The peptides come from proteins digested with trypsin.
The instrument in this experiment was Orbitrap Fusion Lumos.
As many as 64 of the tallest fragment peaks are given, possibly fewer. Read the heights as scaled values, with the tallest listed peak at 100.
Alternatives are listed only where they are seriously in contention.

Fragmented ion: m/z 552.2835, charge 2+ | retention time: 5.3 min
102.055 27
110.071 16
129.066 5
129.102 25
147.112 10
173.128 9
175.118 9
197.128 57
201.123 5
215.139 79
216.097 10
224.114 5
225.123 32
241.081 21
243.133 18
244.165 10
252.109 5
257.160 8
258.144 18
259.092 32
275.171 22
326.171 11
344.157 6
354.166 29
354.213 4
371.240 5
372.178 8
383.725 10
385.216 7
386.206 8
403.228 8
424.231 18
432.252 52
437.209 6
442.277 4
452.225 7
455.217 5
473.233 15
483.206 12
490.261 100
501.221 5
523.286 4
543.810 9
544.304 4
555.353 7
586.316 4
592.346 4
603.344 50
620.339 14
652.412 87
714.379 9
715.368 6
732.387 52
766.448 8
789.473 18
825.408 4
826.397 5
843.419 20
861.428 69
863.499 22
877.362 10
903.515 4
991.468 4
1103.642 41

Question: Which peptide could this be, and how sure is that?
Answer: ELEEISQQK
Match probability: 0.99

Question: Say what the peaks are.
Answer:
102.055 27 a1
110.071 16 none
129.066 5 none
129.102 25 y1-H2O
147.112 10 y1
173.128 9 int(IS-CO)
175.118 9 none
197.128 57 none
201.123 5 int(IS)
215.139 79 a2
216.097 10 int(SQ)
224.114 5 none
225.123 32 b2-H2O
241.081 21 int(EE-H2O)
243.133 18 b2
244.165 10 none
252.109 5 none
257.160 8 y2-H2O
258.144 18 y2-NH3
259.092 32 int(EE)
275.171 22 y2
326.171 11 none
344.157 6 int(SQQ)
354.166 29 b3-H2O
354.213 4 none
371.240 5 none
372.178 8 b3
383.725 10 none
385.216 7 y3-H2O
386.206 8 y3-NH3
403.228 8 y3
424.231 18 none
432.252 52 none
437.209 6 none
442.277 4 none
452.225 7 none
455.217 5 none
473.233 15 y4-NH3
483.206 12 b4-H2O
490.261 100 y4
501.221 5 b4
523.286 4 none
543.810 9 none
544.304 4 none
555.353 7 none
586.316 4 y5-NH3
592.346 4 none
603.344 50 y5
620.339 14 none
652.412 87 none
714.379 9 y6-H2O
715.368 6 none
732.387 52 y6
766.448 8 none
789.473 18 none
825.408 4 none
826.397 5 none
843.419 20 y7-H2O
861.428 69 y7
863.499 22 none
877.362 10 none
903.515 4 none
991.468 4 none
1103.642 41 none

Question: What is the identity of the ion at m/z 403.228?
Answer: That peak, m/z 403.228, is y3: the last 3 residues (QQK), charge 1+.

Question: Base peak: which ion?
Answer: Peak m/z 490.261 -> y4: the last 4 residues (SQQK), charge 1+.